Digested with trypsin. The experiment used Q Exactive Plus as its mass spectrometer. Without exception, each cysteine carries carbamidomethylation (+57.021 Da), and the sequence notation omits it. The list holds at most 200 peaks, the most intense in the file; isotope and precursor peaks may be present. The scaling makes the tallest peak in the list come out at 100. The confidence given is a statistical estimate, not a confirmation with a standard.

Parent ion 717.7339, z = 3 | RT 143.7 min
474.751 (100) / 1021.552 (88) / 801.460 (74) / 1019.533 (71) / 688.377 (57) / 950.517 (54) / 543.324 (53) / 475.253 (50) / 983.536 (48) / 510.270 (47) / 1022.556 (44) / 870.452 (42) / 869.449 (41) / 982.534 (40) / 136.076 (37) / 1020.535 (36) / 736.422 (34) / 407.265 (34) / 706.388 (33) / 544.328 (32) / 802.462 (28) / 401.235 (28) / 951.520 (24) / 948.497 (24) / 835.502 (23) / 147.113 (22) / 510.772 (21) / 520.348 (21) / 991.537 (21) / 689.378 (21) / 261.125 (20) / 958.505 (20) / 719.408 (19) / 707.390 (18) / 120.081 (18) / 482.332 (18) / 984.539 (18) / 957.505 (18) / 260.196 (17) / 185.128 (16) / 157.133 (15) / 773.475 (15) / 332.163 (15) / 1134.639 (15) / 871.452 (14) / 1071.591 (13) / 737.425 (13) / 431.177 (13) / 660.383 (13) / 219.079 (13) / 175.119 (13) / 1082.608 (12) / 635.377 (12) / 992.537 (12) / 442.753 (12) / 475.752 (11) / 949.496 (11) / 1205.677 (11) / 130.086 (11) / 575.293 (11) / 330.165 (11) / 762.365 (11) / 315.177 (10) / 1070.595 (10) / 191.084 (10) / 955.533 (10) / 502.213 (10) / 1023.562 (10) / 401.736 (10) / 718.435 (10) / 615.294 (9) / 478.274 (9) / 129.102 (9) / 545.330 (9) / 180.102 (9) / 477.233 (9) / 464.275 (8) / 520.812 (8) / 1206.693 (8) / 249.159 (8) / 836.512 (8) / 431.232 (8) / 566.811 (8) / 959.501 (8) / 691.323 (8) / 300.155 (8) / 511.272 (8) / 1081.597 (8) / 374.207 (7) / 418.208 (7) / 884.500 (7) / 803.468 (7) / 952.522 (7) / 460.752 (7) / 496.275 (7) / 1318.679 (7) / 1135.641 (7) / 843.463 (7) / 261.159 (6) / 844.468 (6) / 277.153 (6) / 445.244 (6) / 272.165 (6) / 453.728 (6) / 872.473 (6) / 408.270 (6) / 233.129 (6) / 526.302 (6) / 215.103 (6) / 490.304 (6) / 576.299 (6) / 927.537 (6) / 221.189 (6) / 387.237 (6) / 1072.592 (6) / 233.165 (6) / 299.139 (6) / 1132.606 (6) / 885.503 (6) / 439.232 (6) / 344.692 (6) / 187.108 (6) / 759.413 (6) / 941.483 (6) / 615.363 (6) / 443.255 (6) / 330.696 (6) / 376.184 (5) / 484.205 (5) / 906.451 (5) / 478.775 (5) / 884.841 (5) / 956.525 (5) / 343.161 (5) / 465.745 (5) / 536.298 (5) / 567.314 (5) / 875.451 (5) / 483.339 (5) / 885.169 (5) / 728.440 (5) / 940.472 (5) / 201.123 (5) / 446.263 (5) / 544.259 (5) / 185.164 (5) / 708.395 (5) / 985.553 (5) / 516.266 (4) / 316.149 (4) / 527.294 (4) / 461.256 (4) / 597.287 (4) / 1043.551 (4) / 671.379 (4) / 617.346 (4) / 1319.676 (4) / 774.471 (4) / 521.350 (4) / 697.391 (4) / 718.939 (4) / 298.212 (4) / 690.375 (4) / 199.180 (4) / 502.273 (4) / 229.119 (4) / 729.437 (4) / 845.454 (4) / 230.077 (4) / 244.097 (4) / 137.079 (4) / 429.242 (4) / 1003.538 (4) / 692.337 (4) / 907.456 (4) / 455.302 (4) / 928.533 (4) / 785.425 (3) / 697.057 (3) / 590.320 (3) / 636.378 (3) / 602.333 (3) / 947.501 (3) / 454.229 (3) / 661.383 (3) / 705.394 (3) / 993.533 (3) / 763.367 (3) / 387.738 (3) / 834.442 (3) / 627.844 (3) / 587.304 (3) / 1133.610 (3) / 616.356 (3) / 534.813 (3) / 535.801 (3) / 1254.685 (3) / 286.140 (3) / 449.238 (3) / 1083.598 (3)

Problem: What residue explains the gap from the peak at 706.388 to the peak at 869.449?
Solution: The difference is 163.061, which corresponds to tyrosine (Y), residue mass 163.063.

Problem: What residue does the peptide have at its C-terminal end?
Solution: Arginine, R.

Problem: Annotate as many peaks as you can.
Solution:
ion	m/z
y1+ +R	175.12
y5+	543.32
y5++	272.17
y6+ +Y	706.39
y7+ +Y	869.45
y8+ +I	982.53
y9+ +V	1081.60
b2+ +LA	185.13
b3+ +I	298.21
b4+ +M(ox)	445.24
b7+ +VAL	728.44
b8+ +D	843.46
b9+ +N	957.51
b10+ +L	1070.60
y4-NH3+	429.24
y6-H2O+	688.38
y6-H2O++	344.69
b5-H2O+	526.30
b9-NH3+	940.47
a2+	157.13
int. ALD	300.16
int. AIM(ox)	332.16
int. LDN	343.16
int. AIM(ox)V	431.23
Imm-Y	136.08
Imm-Y M+1	137.08
y5+ M+1	544.33
y5+ M+2	545.33
y6-H2O+ M+1	689.38
y6-H2O+ M+2	690.38
y6+ M+1	707.39
y6+ M+2	708.40
b7+ M+1	729.44
b8+ M+1	844.47
y7+ M+1	870.45
y7+ M+2	871.45
b9-NH3+ M+1	941.48
b9+ M+1	958.51
b9+ M+2	959.50
y8+ M+1	983.54
y8+ M+2	984.54
b10+ M+1	1071.59
b10+ M+2	1072.59

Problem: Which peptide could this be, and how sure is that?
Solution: LAIM(ox)VALDNLVIYYPSLAR - confident

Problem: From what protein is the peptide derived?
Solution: Vitellogenin-A1 (VGA1, Q16927), residues 863 to 881 (shared; other genes: 3).

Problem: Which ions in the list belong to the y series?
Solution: y1, y5, y6, y7, y8 and y9.

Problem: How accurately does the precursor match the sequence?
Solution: Calc. m/z 717.7343, error -0.5 ppm.